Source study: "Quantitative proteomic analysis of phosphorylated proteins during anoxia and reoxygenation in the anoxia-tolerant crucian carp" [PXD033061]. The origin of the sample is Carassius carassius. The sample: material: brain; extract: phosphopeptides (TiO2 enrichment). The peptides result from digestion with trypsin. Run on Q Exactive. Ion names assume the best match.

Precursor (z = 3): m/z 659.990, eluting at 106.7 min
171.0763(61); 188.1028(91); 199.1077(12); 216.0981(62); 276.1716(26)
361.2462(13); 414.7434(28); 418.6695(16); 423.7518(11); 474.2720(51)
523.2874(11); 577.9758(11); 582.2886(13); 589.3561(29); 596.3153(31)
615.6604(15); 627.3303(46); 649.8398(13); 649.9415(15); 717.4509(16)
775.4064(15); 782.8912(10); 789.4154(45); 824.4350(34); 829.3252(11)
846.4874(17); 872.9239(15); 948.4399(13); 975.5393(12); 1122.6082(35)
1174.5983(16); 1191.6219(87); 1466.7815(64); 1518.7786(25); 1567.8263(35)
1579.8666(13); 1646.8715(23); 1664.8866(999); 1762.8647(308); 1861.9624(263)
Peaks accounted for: y3 at 361.2462 | y5 at 589.3561 | y6 at 717.4509 | y7 at 846.4874 | y7^2+ at 423.7518 | y8 at 975.5393 | y9 at 1122.6082 | y12^2+ at 782.8912 | y14 at 1762.8647 | b2 at 216.0981 | y7-18^2+ at 414.7434 | y10-98 at 1191.6219 | y10-98^2+ at 596.3153 | y12-98 at 1466.7815 | y13-98 at 1567.8263 | y14-98 at 1664.8866 | y14-18^2+ at 872.9239 | a2 at 188.1028 | p-98^3+ at 627.3303 | TP internal at 199.1077 | FK internal at 276.1716 | PTFK internal at 474.2720
Likeliest peptide: NTPTFKS(ph)FEEKVETLK
Assignment confidence: 60%
Could also be: NTPTFKS(ph)FEEKVETIK 40%
The sequence fits with Ile and with Leu.